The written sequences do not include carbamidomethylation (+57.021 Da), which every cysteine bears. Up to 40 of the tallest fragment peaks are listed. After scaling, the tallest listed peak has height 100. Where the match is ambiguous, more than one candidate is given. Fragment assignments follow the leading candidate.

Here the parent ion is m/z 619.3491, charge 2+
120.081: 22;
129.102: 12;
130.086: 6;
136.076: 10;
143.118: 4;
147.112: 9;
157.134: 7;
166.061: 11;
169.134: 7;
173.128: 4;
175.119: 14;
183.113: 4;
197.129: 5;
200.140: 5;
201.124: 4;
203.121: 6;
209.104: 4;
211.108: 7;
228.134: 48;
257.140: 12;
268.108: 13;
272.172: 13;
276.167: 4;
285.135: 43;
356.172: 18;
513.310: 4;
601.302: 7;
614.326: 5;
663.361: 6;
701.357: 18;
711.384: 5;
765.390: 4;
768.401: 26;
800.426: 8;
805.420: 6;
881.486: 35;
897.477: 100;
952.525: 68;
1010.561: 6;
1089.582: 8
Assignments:
  175.119 y1 +R
  272.172 y2 +P
  614.326 y5 +QVN[Deamidated]
  701.357 y6 +S
  800.426 y7 +V
  897.477 y8 +P
  1010.561 y9 +I
  228.134 b2 +LN
  211.108 b2-NH3
  200.140 a2
Possible peptides:
  LNIPVSQVN[Deamidated]PR (low, 50%)
  LNIPVSQ[Deamidated]VNPR (low, 45%)
Positional isomers that this scan does not fully resolve.
Measured neutral mass: 1236.684 Da

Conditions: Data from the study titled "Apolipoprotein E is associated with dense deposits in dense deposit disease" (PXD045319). The sample material stems from Homo sapiens. Sample conditions: material: laser-microdissected glomeruli (FFPE kidney biopsy). The digesting enzyme was trypsin.